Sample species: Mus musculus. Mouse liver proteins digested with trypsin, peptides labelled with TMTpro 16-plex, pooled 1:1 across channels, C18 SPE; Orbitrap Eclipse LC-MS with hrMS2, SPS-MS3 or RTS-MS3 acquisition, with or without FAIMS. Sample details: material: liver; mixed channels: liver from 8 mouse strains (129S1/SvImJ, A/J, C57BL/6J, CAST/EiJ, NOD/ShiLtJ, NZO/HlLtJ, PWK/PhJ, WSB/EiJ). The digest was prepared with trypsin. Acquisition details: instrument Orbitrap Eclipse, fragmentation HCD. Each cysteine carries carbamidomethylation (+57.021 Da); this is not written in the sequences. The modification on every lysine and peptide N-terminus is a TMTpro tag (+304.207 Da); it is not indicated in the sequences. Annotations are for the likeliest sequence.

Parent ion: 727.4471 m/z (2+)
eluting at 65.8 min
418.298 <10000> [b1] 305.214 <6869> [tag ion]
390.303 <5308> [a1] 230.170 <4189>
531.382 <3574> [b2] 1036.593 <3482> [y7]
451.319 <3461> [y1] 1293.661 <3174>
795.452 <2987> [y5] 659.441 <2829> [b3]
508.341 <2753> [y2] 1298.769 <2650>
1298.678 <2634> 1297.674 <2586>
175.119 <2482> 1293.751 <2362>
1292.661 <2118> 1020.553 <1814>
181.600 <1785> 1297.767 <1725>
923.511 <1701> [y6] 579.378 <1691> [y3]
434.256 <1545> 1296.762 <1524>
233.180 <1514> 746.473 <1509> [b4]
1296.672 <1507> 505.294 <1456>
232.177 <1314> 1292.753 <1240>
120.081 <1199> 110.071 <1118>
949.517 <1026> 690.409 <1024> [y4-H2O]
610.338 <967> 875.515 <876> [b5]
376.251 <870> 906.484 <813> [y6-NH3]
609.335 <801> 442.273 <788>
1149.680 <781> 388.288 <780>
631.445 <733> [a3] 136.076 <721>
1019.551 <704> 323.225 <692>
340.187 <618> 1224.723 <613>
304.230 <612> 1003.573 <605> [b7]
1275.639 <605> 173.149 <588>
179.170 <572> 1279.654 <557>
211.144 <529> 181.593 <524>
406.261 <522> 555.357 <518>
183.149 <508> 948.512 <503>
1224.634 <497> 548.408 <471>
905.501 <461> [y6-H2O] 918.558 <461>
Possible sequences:
1. ILQST(fo)AGK - 85%
Formula: C52[13C]14H114N12[15N]4O19
Error: -0.1 ppm
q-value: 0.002
Protein: Maleylacetoacetate isomerase (Gstz1, Q9WVL0)
Location: 145-152
Taxon: Mus musculus
Observed mass: 1452.880 Da
Order not shown by the fragments: none